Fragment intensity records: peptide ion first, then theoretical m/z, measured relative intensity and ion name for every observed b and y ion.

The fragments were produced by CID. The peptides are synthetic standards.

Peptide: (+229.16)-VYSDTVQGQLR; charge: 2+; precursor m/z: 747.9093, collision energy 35
(288.203 2) y2 | (301.174 14) y5^2+ | (329.239 28) b1 | (416.262 1) y3 | (473.283 6) y4 | (492.302 15) b2
(579.334 8) b3 | (583.794 1) y10^2+ | (601.342 8) y5 | (694.361 98) b4 | (700.410 8) y6 | (795.409 18) b5
(801.458 100) y7 | (894.477 21) b6 | (916.485 9) y8 | (1003.517 29) y9 | (1022.536 19) b7 | (1079.557 5) b8
(1166.580 67) y10 | (1207.616 12) b9 | (1320.700 9) b10

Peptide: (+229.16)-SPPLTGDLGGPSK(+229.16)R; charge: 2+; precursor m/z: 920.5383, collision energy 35
(317.202 9) b1 | (472.298 4) y7^2+ | (624.392 2) b4 | (665.388 1) y11^2+ | (713.914 7) y12^2+ | (716.462 4) y4
(725.440 3) b5 | (762.441 100) y13^2+ | (773.483 3) y5 | (782.461 1) b6 | (830.505 5) y6 | (833.482 5) b13^2+
(897.488 40) b7 | (943.589 53) y7 | (1010.572 2) b8 | (1067.593 2) b9 | (1115.637 4) y9 | (1124.615 2) b10
(1216.685 4) y10 | (1329.769 1) y11 | (1426.822 5) y12 | (1523.874 22) y13 | (1665.958 3) b13

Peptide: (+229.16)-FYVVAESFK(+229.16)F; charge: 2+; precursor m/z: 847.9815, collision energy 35
(377.239 37) b1 | (443.747 2) y5^2+ | (523.344 23) y2 | (540.302 70) b2 | (639.370 87) b3 | (670.413 23) y3
(738.439 68) b4 | (757.445 66) y4 | (765.442 100) b9^2+ | (809.476 38) b5 | (886.487 38) y5 | (938.518 50) b6
(957.524 95) y6 | (1025.551 17) b7 | (1056.593 89) y7 | (1155.661 49) y8 | (1172.619 4) b8 | (1318.724 49) y9

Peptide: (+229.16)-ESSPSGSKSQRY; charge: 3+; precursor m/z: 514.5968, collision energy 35
(182.081 3) y1 | (338.182 4) y2 | (341.188 7) y5^2+ | (359.213 11) b1 | (384.704 11) y6^2+ | (413.214 18) y7^2+
(446.245 10) b2 | (456.730 3) y8^2+ | (466.241 25) y3 | (495.259 10) b8^2+ | (505.257 77) y9^2+ | (533.277 56) b3
(538.775 4) b9^2+ | (553.273 100) y4 | (592.289 6) y11^2+ | (602.804 1) b10^2+ | (630.330 1) b4 | (680.855 3) b11^2+
(681.368 17) y5 | (717.362 18) b5 | (768.400 8) y6 | (774.383 20) b6 | (825.421 14) y7 | (861.415 28) b7
(912.453 6) y8

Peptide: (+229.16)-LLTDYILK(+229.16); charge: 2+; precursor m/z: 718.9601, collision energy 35
(343.254 30) b1 | (376.276 28) y1 | (456.338 23) b2 | (489.360 33) y2 | (491.295 2) y6^2+ | (547.837 1) y7^2+
(557.386 14) b3 | (602.444 27) y3 | (672.413 100) b4 | (765.507 90) y4 | (835.476 17) b5 | (880.534 18) y5
(948.560 25) b6 | (981.582 31) y6 | (1061.644 20) b7 | (1094.666 35) y7

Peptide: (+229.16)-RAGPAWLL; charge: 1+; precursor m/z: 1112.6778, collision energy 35
(386.271 29) b1 | (457.308 10) b2 | (514.330 11) b3 | (599.355 4) y5 | (611.383 6) b4 | (656.377 2) y6
(682.420 20) b5 | (727.414 6) y7 | (868.499 53) b6 | (981.583 100) b7

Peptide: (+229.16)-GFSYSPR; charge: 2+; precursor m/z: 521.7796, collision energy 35
(175.119 10) y1 | (272.172 9) y2 | (287.192 6) b1 | (359.204 4) y3 | (378.687 1) y6^2+ | (434.260 11) b2
(609.299 10) y5 | (684.355 32) b4 | (756.367 10) y6 | (771.387 100) b5 | (868.440 10) b6

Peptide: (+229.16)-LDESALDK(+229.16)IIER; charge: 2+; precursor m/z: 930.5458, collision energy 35
(304.162 1) y2 | (343.254 4) b1 | (417.246 2) y3 | (458.281 28) b2 | (530.330 3) y4 | (558.353 2) y7^2+
(587.324 11) b3 | (593.871 1) y8^2+ | (637.388 9) y9^2+ | (665.885 3) b8^2+ | (674.356 7) b4 | (701.909 40) y10^2+
(722.427 6) b9^2+ | (745.393 8) b5 | (759.422 4) y11^2+ | (778.969 8) b10^2+ | (843.490 16) b11^2+ | (858.477 7) b6
(887.588 100) y5 | (973.504 83) b7 | (1002.615 8) y6 | (1115.699 5) y7 | (1186.736 5) y8 | (1273.768 17) y9
(1330.762 4) b8 | (1402.810 27) y10 | (1443.846 5) b9 | (1517.837 8) y11 | (1556.930 3) b10 | (1685.973 15) b11

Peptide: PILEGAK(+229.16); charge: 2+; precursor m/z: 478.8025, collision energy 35
(211.144 39) b2 | (317.192 1) y4^2+ | (324.228 28) b3 | (373.734 11) y5^2+ | (376.276 37) y1 | (430.276 5) y6^2+
(447.313 24) y2 | (453.271 47) b4 | (504.334 94) y3 | (510.292 7) b5 | (581.329 17) b6 | (633.377 68) y4
(746.461 100) y5 | (859.545 2) y6

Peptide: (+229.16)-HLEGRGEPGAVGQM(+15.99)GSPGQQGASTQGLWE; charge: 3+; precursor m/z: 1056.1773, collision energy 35
(334.140 4) y2 | (367.229 2) b1 | (411.743 2) b5^2+ | (440.254 1) b6^2+ | (480.313 2) b2 | (504.775 19) b7^2+
(581.812 5) b9^2+ | (609.356 5) b3 | (617.331 13) b10^2+ | (632.304 3) y5 | (666.865 32) b11^2+ | (695.375 4) b12^2+
(733.352 4) y6 | (759.405 15) b13^2+ | (820.384 8) y7 | (822.478 2) b5 | (832.922 19) b14^2+ | (861.433 9) b15^2+
(879.500 2) b6 | (891.421 8) y8 | (904.949 54) b16^2+ | (948.442 26) y9 | (953.476 5) b17^2+ | (981.986 8) b18^2+
(1008.542 12) b7 | (1046.016 10) b19^2+ | (1076.501 6) y10 | (1105.595 2) b8 | (1110.045 25) b20^2+ | (1138.556 7) b21^2+
(1162.617 2) b9 | (1174.074 41) b22^2+ | (1204.559 3) y11 | (1217.590 12) b23^2+ | (1233.654 2) b10 | (1261.581 4) y12
(1268.114 20) b24^2+ | (1279.588 3) y26^2+ | (1332.722 41) b11 | (1344.109 2) y27^2+ | (1358.634 44) y13 | (1360.654 16) b26^2+
(1400.651 2) y28^2+ | (1417.196 100) b27^2+ | (1445.666 3) y14 | (1502.687 6) y15 | (1510.236 3) b28^2+ | (1649.722 3) y16
(1834.802 9) y18 | (1933.871 3) y19

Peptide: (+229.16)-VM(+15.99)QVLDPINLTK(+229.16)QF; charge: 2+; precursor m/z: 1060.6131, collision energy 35
(329.239 1) b1 | (604.333 2) b3 | (651.403 2) y3 | (703.401 3) b4 | (752.450 7) y4 | (816.485 3) b5
(865.534 2) y5 | (896.497 2) y13^2+ | (914.044 4) b12^2+ | (931.512 26) b6 | (978.074 8) b13^2+ | (979.577 5) y6
(1028.565 100) b7 | (1141.649 1) b8 | (1189.714 50) y8 | (1304.741 8) y9 | (1417.825 7) y10 | (1516.894 2) y11

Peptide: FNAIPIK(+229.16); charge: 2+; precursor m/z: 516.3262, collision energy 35
(262.119 3) b2 | (333.156 16) b3 | (350.252 1) y4^2+ | (376.276 3) y1 | (446.240 48) b4 | (489.360 3) y2
(586.413 100) y3 | (656.377 1) b6 | (699.497 2) y4 | (770.534 2) y5